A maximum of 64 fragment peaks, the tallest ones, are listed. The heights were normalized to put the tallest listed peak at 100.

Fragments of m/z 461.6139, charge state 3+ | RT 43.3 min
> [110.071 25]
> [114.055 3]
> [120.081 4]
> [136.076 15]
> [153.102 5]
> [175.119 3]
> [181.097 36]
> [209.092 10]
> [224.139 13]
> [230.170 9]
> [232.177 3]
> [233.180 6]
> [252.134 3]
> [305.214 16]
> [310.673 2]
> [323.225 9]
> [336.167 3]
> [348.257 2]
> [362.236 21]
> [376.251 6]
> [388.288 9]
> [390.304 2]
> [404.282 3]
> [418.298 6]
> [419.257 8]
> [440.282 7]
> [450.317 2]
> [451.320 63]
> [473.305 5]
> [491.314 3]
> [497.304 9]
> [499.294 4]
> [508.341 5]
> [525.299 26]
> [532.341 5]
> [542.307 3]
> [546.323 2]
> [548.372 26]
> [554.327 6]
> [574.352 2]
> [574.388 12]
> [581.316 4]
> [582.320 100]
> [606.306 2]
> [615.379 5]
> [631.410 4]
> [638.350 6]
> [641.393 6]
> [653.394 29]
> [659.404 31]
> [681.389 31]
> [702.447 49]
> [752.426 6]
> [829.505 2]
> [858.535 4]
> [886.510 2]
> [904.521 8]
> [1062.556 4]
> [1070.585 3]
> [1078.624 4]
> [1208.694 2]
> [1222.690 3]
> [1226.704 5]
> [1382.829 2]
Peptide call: [TMTpro]-GYGVAT[Dehydrated]PK[TMTpro], 90%
PTMs: a TMTpro tag on the N-terminus, dehydration on T6 and a TMTpro tag on K8
Chemical formula: C52[13C]14H105N11[15N]4O16
Calculated mass: 1381.8215 Da
Precursor error: -1.2 ppm
Backbone bonds with an ion: 7 of 7
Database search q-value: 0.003
Observed mass: 1381.820 Da
Order not fixed by the main ion series: none
Fragment ions:
* 582.320 = b3+
* 451.320 = y1+
* 702.447 = y4+
* 181.097 = int. T[Dehydrated]P
* 681.389 = b4+
* 653.394 = a4+
* 548.372 = y2+
* 525.299 = b2+
* 362.236 = b1+
* 305.214 = cleaved tag
* 136.076 = immonium Y
* 497.304 = a2+
* 554.327 = a3+
* 752.426 = b5+
* 153.102 = int. T[Dehydrated]P-CO
* 631.410 = y3+
* 858.535 = y6+
* 252.134 = int. AT[Dehydrated]P
* 1382.829 = precursor+

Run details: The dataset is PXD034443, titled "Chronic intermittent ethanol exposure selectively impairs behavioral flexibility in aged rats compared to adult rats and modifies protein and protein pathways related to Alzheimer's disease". Organism(s): Rattus norvegicus. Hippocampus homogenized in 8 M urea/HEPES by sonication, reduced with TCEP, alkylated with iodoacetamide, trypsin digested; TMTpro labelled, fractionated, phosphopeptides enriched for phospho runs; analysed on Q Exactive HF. Recorded for this sample: material: hippocampus; time: aged (70 weeks old at start); tmt mix: ethanol gavage and water gavage rats; fraction: 10. The proteins were cleaved with trypsin. Spectra were acquired on Q Exactive HF.